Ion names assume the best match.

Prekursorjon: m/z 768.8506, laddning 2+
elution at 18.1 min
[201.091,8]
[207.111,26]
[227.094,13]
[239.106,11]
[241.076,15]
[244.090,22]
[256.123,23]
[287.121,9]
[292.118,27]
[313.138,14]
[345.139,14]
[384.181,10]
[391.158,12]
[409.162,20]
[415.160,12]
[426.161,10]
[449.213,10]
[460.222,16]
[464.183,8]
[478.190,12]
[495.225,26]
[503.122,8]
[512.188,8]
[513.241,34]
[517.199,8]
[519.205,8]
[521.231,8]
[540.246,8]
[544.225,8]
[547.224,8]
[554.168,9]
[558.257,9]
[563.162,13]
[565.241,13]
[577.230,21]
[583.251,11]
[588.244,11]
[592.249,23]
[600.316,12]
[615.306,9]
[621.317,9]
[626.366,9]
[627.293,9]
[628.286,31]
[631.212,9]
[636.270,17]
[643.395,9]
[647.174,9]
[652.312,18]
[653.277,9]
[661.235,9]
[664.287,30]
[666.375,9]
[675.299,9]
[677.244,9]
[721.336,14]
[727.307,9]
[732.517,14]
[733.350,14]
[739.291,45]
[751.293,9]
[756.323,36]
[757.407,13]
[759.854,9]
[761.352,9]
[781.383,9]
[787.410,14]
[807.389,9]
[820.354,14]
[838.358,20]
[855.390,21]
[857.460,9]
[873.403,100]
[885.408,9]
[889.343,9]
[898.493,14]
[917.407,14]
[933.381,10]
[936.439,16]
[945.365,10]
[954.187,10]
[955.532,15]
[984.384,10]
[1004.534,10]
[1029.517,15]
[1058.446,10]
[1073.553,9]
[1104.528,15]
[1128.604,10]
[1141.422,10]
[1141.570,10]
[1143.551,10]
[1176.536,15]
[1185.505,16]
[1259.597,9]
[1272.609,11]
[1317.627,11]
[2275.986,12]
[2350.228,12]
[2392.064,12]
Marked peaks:
m/z 207.111: a2
m/z 292.118: b3
m/z 478.190: b5
m/z 547.224: b6-H2O
m/z 565.241: b6
m/z 664.287: b7
m/z 733.350: a8
m/z 759.854: parent-H2O^2+
m/z 761.352: b8
m/z 855.390: y8-H2O
m/z 873.403: y8
m/z 1176.536: b12
m/z 1272.609: b13-H2O
Plausible peptides: {"SFGADSVPANTENEV": 0.90}
Molecular formula: C64H97N17O27 | Theoretical neutral mass: 1535.6740 Da | Precursor mass error: +8.2 ppm | Explained intensity: 21% | Backbone bonds with an ion: 6 of 14 | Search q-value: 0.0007 | Source protein: Amyloid-beta precursor protein (APP, P05067) | Stretches of unproven order: S1-G3, A4-D5, A9-E12, N13-V15

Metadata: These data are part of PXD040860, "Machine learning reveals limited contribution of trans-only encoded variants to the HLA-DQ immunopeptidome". Sampled organism(s): Homo sapiens. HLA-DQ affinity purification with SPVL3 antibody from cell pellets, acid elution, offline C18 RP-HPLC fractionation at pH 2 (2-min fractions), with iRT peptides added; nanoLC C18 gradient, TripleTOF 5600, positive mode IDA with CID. Sample details: run type: fraction series; strain: IHW09031; material: HLA-homozygous B lymphoblastoid cells; medium: RPMI with 15% fetal bovine serum and sodium pyruvate; extract: HLA-DQ-bound peptides (SPVL3 antibody affinity eluate); fraction: RP-HPLC fraction 19. Enzyme: none (no digestion step). Measured on TripleTOF 5600.